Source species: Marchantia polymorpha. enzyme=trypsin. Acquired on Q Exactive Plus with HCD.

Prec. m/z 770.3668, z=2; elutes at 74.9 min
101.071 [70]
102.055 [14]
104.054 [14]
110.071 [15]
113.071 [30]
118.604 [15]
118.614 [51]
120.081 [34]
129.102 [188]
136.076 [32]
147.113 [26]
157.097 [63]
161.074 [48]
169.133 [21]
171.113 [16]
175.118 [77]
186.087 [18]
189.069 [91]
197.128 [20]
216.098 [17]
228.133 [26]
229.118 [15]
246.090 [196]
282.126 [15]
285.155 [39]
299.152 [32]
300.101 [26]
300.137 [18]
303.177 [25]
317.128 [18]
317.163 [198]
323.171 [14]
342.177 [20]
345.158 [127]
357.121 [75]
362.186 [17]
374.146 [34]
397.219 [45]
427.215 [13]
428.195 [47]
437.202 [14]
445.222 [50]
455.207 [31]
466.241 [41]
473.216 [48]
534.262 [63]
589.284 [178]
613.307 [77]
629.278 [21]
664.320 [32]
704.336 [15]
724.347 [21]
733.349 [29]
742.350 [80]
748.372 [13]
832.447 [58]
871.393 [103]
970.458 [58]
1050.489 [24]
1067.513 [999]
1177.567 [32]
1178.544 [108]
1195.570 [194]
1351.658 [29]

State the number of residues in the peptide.
The peptide has 13 residues.

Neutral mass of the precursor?
Applying (m/z − 1.00728) × 2 yields 1538.719 Da.

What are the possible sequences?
{"GMGVQPVEEFYQR": "99%"}

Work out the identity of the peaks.
101.07 Imm-Q; 102.06 Imm-E; 104.05 Imm-M; 120.08 Imm-F; 129.10 int(GV-CO); 136.08 Imm-Y; 157.10 int(GV); 161.07 a2; 169.13 int(PV-CO); 175.12 y1; 189.07 b2; 197.13 int(PV); 228.13 int(VQ); 229.12 int(VE); 246.09 b3; 285.16 int(GVQ); 303.18 y2; 317.16 a4; 345.16 b4; 445.22 a5; 455.21 b5-H2O; 466.24 y3; 473.22 b5; 534.26 y8++; 589.28 y9-H2O++; 613.31 y4; 742.35 y5; 871.39 y6; 970.46 y7; 1050.49 y8-NH3; 1067.51 y8; 1177.57 y9-H2O; 1178.54 y9-NH3; 1195.57 y9; 1351.66 y11

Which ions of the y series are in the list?
y1, y2, y3, y4, y5, y6, y7, y8, y9 and y11.